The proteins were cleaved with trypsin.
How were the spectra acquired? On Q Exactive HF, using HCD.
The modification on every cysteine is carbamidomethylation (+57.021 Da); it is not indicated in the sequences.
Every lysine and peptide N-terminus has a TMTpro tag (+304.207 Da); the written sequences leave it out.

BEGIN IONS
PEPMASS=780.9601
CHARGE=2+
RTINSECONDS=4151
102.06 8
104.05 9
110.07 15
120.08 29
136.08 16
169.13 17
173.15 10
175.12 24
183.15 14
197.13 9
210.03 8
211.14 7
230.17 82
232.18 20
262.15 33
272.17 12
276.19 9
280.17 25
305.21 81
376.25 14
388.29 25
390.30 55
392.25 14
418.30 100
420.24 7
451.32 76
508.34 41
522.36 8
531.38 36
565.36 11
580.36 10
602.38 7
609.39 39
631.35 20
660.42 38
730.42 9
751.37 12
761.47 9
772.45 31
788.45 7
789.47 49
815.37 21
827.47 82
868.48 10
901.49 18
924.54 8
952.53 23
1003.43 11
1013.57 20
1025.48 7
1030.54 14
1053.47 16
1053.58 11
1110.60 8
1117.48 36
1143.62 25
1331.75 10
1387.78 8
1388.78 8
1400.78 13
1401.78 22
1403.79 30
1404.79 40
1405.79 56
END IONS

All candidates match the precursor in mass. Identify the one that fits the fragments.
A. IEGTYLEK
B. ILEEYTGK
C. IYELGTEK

Select B (ILEEYTGK).

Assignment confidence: 0.99
Assigned peaks: y(1) at 451.32, y(2) at 508.34, y(3) at 609.39, y(4) at 772.45, y(5) at 901.49, y(6) at 1030.54, y(7) at 1143.62, b(1) at 418.30, b(2) at 531.38, b(3) at 660.42, b(4) at 789.47, b(5) at 952.53, b(6) at 1053.58, b(7) at 1110.60, a(1) at 390.30, a(4) at 761.47, a(5) at 924.54, imm E at 102.06, imm Y at 136.08, cleaved tag at 305.21